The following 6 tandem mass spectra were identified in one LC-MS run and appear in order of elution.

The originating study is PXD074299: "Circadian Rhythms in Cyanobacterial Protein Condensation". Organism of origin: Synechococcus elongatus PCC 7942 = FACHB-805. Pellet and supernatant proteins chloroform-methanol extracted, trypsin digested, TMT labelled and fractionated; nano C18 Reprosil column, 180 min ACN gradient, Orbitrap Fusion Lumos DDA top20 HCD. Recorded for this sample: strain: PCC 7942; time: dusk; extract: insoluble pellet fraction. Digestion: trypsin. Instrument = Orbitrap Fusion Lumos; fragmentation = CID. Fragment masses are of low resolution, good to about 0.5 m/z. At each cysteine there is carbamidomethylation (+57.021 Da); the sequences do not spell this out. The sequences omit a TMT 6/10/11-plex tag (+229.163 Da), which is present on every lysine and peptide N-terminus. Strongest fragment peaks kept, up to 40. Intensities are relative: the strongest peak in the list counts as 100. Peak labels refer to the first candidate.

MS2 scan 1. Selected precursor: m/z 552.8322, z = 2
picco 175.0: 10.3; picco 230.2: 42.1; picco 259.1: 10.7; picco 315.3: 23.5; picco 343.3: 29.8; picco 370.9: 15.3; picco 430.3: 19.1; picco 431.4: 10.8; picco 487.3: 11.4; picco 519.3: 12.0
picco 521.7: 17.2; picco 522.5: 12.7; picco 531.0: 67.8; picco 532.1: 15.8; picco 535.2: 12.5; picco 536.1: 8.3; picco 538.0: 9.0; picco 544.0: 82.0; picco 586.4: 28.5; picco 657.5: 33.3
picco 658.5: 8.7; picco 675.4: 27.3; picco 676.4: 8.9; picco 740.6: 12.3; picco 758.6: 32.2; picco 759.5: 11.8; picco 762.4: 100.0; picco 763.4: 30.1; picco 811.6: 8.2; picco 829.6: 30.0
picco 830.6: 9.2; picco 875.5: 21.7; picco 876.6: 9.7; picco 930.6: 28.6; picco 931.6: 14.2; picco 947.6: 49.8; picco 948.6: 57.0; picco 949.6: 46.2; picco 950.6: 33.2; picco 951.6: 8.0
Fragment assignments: 175.0: y1, 259.1: y2-NH3, 315.3: a1, 343.3: b1, 430.3: b2, 487.3: b3, 519.3: y5, 544.0: p-H2O++, 586.4: b4, 657.5: b5, 658.5: b5 isotope, 675.4: y7, 676.4: y7 isotope, 740.6: b6-H2O, 758.6: b6, 759.5: b6 isotope, 762.4: y8, 763.4: y8 isotope, 811.6: b7-H2O, 829.6: b7, 830.6: b7 isotope, 930.6: b8, 931.6: b8 isotope
Proposed peptide: LSGVATATR [99%]
Modified residues: only the fixed ones
Bond coverage: 8 of 8

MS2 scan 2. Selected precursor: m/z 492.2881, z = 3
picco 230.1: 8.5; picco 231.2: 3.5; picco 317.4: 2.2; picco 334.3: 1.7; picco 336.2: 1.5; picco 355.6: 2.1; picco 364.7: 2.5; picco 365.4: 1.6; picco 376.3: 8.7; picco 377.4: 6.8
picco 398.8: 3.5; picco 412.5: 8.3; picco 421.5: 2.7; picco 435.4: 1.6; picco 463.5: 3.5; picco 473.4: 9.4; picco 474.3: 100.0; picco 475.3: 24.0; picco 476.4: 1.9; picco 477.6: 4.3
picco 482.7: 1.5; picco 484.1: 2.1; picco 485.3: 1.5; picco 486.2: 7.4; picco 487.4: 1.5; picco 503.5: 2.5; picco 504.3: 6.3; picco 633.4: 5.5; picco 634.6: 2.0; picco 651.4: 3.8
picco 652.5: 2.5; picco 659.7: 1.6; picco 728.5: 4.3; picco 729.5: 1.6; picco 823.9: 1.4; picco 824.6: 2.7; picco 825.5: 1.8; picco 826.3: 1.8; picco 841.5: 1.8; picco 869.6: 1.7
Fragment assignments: 376.3: y1, 504.3: y2, 633.4: y3, 728.5: y4-H2O, 824.6: b6-H2O, 825.5: b6-H2O isotope
Proposed peptide: DSLPSIEQK [90%]
Modified residues: only the fixed ones
Bond coverage: 3 of 8

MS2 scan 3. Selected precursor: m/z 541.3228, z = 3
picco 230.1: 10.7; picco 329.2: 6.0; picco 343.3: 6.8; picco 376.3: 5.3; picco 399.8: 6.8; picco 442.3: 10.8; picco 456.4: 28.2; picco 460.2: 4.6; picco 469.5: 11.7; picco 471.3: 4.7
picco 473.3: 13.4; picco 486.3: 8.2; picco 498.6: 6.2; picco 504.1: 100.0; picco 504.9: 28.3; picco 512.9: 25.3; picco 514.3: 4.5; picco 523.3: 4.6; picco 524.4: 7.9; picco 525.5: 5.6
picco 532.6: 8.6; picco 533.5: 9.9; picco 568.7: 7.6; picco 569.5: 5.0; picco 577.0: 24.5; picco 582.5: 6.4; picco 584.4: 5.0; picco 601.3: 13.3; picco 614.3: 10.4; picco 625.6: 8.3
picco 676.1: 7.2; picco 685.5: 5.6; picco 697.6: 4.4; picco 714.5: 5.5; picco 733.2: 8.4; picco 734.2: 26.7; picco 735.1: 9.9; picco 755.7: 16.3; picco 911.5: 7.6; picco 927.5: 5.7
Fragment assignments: 399.8: y8++, 469.5: b6++, 471.3: b2, 486.3: y4, 524.4: b8-H2O++, 533.5: b8++, 614.3: y6, 625.6: b10++, 676.1: b11++, 685.5: y7
Proposed peptide: LQPQQLAGAITPR [90%]
Modified residues: only the fixed ones
Bond coverage: 8 of 12
Organism: Synechococcus elongatus

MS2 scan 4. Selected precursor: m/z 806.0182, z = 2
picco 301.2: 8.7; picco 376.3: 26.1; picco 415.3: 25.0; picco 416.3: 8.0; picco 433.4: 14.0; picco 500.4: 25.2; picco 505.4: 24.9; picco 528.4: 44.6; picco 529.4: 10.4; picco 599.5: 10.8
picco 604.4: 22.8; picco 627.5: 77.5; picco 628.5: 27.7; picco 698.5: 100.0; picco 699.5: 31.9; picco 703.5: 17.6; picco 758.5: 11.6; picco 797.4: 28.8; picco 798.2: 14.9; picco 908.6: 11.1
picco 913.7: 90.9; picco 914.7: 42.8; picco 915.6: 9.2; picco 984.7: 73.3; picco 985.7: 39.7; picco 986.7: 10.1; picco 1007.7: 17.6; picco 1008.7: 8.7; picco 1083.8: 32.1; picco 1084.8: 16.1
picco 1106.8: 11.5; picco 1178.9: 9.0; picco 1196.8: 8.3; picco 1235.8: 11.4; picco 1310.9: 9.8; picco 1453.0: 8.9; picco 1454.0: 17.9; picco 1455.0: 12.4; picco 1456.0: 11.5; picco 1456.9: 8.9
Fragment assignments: 301.2: b1, 376.3: y1, 415.3: b2, 416.3: b2 isotope, 500.4: a3, 505.4: y2, 528.4: b3, 529.4: b3 isotope, 604.4: y3, 627.5: b4, 628.5: b4 isotope, 698.5: b5, 699.5: b5 isotope, 703.5: y4, 797.4: p-H2O++, 908.6: b7, 913.7: y6, 914.7: y6 isotope, 984.7: y7, 985.7: y7 isotope, 1007.7: b8, 1008.7: b8 isotope, 1083.8: y8, 1084.8: y8 isotope, 1106.8: b9, 1178.9: y9-H2O, 1196.8: y9, 1235.8: b10, 1310.9: y10
Proposed peptide: ANLVAPIVVEK [99%]
Modified residues: only the fixed ones
Bond coverage: 9 of 10

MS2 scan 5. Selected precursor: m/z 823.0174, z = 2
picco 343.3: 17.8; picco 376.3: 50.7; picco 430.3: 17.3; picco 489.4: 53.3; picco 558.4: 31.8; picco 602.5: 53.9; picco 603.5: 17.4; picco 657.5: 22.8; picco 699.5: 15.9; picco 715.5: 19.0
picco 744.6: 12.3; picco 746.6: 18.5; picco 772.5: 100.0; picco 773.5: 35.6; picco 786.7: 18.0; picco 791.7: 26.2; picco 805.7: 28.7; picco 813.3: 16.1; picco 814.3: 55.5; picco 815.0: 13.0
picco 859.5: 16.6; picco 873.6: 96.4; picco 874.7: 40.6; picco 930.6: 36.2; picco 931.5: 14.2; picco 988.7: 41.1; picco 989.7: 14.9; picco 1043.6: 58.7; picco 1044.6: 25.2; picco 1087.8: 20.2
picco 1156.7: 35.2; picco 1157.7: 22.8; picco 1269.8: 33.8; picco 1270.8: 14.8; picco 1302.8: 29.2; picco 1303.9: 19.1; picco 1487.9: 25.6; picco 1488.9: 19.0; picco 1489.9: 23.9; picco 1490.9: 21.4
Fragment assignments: 343.3: b1, 376.3: y1, 430.3: b2, 489.4: y2, 558.4: b3, 602.5: y3, 603.5: y3 isotope, 657.5: b4, 715.5: y4, 772.5: b5, 773.5: b5 isotope, 786.7: y5, 814.3: p-H2O++, 859.5: b6, 873.6: y6, 874.7: y6 isotope, 930.6: b7, 931.5: b7 isotope, 988.7: y7, 989.7: y7 isotope, 1043.6: b8, 1044.6: b8 isotope, 1087.8: y8, 1156.7: b9, 1157.7: b9 isotope, 1269.8: b10, 1270.8: b10 isotope, 1302.8: y10, 1303.9: y10 isotope
Proposed peptide: LSQVDSAIIIK [99%]
Modified residues: only the fixed ones
Bond coverage: 10 of 10
Organism: Synechococcus elongatus

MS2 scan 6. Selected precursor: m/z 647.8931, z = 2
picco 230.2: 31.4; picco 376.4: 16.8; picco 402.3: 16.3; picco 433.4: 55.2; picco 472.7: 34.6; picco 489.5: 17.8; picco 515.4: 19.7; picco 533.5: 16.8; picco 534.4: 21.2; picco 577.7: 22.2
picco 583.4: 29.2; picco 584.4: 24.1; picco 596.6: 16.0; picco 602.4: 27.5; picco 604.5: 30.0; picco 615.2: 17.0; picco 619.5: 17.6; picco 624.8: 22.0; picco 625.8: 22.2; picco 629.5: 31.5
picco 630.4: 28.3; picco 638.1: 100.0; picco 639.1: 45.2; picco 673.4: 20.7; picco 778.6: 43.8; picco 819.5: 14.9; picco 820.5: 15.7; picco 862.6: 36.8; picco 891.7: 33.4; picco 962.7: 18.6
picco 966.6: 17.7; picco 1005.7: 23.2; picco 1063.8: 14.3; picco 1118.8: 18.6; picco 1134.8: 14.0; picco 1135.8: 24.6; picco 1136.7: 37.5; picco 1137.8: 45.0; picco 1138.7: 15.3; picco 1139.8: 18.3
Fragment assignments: 376.4: y1, 433.4: y2, 602.4: y4-NH3, 619.5: y4, 819.5: y6, 862.6: b6, 966.6: y7
Proposed peptide: VFSLADGK [99%]
Modified residues: only the fixed ones
Bond coverage: 5 of 7
Organism: Synechococcus elongatus